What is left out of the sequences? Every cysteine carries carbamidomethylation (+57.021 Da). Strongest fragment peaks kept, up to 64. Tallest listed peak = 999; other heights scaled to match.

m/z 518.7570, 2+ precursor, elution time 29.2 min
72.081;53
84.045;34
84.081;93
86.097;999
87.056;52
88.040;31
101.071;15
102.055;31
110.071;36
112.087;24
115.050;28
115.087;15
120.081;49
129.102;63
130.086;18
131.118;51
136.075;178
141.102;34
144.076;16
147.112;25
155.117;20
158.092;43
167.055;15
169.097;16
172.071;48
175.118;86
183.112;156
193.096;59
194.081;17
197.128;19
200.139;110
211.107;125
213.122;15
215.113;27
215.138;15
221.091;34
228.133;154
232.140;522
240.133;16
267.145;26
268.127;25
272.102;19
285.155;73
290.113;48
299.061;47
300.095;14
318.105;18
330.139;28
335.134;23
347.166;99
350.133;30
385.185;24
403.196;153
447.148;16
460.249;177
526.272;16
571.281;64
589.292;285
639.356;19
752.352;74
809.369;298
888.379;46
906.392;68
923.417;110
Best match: LNGYELDGR
Confidence: 0.99
Precursor mass error: +0.9 ppm | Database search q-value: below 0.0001 | Observed mass: 1035.499 Da | Residues the ladder does not order: none
Assignments:
y1: 175.118
y2: 232.140
y3: 347.166
y4: 460.249
y5: 589.292
y6: 752.352
y7: 809.369
y8: 923.417
b2: 228.133
b3: 285.155
y1-NH3: 158.092
y2-NH3: 215.113
y3-NH3: 330.139
y5-H2O: 571.281
y8-NH3: 906.392
b2-NH3: 211.107
b3-H2O: 267.145
b3-NH3: 268.127
a2: 200.139
internal-NG-CO: 144.076
internal-NG: 172.071
internal-GY-CO: 193.096
internal-GY: 221.091
internal-NGY: 335.134
internal-GYE: 350.133
Imm-E-H2O: 84.045
Imm-L/I: 86.097
Imm-N: 87.056
Imm-D: 88.040
Imm-E: 102.055
Imm-R-NH3: 112.087
Imm-Y: 136.075

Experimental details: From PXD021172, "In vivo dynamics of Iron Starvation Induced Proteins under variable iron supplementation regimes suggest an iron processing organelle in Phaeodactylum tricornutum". The sample comes from Phaeodactylum tricornutum. Sample details: material: cells. Digestion was done with trypsin. Tandem mass spectra were obtained on Q Exactive Plus.